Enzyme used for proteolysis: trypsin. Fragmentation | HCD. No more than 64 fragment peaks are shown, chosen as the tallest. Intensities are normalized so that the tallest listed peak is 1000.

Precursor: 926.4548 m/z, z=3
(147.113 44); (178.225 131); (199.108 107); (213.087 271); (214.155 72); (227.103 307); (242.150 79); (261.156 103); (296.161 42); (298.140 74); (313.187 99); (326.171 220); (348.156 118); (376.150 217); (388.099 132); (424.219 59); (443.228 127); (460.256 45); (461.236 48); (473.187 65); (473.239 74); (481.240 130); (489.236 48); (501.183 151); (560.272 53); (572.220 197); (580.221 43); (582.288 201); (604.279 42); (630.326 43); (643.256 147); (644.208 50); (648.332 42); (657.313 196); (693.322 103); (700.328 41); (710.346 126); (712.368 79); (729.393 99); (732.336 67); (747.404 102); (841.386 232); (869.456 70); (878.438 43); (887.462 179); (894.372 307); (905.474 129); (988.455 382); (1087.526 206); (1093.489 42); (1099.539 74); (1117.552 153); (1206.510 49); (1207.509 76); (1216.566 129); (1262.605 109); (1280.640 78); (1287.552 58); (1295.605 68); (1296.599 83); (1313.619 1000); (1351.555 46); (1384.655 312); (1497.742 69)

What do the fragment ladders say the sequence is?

At charge 3+, a precursor m/z of 926.4548 gives a neutral mass of 2776.343 Da.

Beginning at water plus a proton (19.018), read the y ions from the C-terminus:
y1 147.113: +128.095 = K
y2 261.156: +114.043 = N
y3 424.219: +163.063 = Y
y4 481.240: +57.021 = G
y5 582.288: +101.048 = T
y6 710.346: +128.058 = Q
y7 841.386: +131.040 = M
y8 988.455: +147.069 = F
y9 1087.526: +99.071 = V
y10 1216.566: +129.040 = E
y11 1313.619: +97.053 = P
y12 1384.655: +71.036 = A
y13 1497.742: +113.087 = L/I
Spacing between the final y ion and MH+: 1279.61 = residues left unassigned

Series: b; read from: N-terminus; start: a proton (1.007):
b2 242.150: +241.143 = a mass that would fit L/I + Q
b3 313.187: +71.037 = A
b4 460.256: +147.069 = F
b6 648.332: +188.076 = a mass that would fit G + M, or S + T
b7 747.404: +99.072 = V
b9 905.474: +158.070 = a mass that would fit A + S, or G + T
b11 1117.552: +212.078 = a mass that would fit D + P

Across the two ladders, b 1117.552 to the complement of y 1497.742: 163.06 = Y

From these steps alone: <gap 241.143>AF<gap 188.076>V<gap 158.070><gap 212.078>YLAPEVFMQTGYNK. Any L could be I.

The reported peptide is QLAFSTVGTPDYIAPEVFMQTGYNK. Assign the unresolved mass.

The gap of 241.143 is QL, calculated 241.143.
The gap of 188.076 is ST, calculated 188.080.
The gap of 158.070 is GT, calculated 158.069.
The gap of 212.078 is PD, calculated 212.080.
The whole peptide comes to 2776.342 Da, against 2776.343 measured.

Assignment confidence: high, 99%
Peak assignments:
m/z 147.11: y1
m/z 261.16: y2
m/z 424.22: y3
m/z 481.24: y4
m/z 582.29: y5
m/z 710.35: y6
m/z 841.39: y7
m/z 988.46: y8
m/z 1087.53: y9
m/z 1216.57: y10
m/z 1313.62: y11
m/z 657.31: y11²⁺
m/z 1384.66: y12
m/z 1497.74: y13
m/z 242.15: b2
m/z 313.19: b3
m/z 460.26: b4
m/z 648.33: b6
m/z 747.40: b7
m/z 905.47: b9
m/z 1117.55: b11
m/z 693.32: y6-NH3
m/z 1295.61: y11-H2O
m/z 1296.60: y11-NH3
m/z 296.16: b3-NH3
m/z 443.23: b4-NH3
m/z 630.33: b6-H2O
m/z 729.39: b7-H2O
m/z 887.46: b9-H2O
m/z 1099.54: b11-H2O
m/z 1262.61: b12-H2O
m/z 214.16: a2
m/z 199.11: int(TP)
m/z 213.09: int(PD)
m/z 227.10: int(PE)
m/z 298.14: int(APE)
m/z 326.17: int(PEV)
m/z 376.15: int(PDY)
m/z 473.24: int(PEVF)
m/z 489.24: int(PDYI)
m/z 560.27: int(PDYIA)
m/z 604.28: int(PEVFM)
m/z 732.34: int(PEVFMQ)